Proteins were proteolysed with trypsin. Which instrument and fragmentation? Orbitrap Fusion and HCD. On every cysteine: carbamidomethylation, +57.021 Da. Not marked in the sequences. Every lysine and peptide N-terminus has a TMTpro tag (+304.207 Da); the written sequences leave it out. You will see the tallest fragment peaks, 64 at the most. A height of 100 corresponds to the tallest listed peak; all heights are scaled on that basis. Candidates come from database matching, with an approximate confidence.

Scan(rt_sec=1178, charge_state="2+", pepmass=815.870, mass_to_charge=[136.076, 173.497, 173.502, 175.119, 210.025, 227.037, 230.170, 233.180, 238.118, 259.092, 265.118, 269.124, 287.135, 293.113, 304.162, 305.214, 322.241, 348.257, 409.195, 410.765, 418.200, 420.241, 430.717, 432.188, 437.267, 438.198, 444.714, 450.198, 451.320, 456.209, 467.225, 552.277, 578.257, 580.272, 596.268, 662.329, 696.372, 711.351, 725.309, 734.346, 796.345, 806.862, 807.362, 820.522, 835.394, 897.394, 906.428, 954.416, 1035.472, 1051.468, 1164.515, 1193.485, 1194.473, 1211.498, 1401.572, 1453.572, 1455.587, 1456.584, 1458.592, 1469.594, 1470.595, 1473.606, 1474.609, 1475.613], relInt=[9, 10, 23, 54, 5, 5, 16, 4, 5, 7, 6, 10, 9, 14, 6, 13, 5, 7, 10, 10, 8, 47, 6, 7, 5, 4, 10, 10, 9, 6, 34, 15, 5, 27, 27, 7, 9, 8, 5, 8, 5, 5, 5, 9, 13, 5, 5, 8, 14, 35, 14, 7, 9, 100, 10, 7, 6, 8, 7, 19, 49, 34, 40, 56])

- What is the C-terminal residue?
  R = arginine.

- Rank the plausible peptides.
  DCPGTAEEYER
ID confidence: 0.99
Not ruled out: none close

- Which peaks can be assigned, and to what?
  136.076 (immonium Y), 175.119 (y1), 259.092 (internal-EE), 265.118 (internal-EY-CO), 287.135 (y2-NH3), 293.113 (internal-EY), 304.162 (y2), 305.214 (whole tag), 420.241 (b1), 450.198 (y3-NH3), 456.209 (internal-PGTAE), 467.225 (y3), 552.277 (a2), 578.257 (y4-H2O), 580.272 (b2), 596.268 (y4), 725.309 (y5), 734.346 (b4), 796.345 (y6), 806.862 (precursor-H2O 2+), 807.362 (precursor-NH3 2+), 835.394 (b5), 897.394 (y7), 906.428 (b6), 954.416 (y8), 1035.472 (b7), 1051.468 (y9), 1164.515 (b8), 1193.485 (y10-H2O), 1194.473 (y10-NH3), 1211.498 (y10)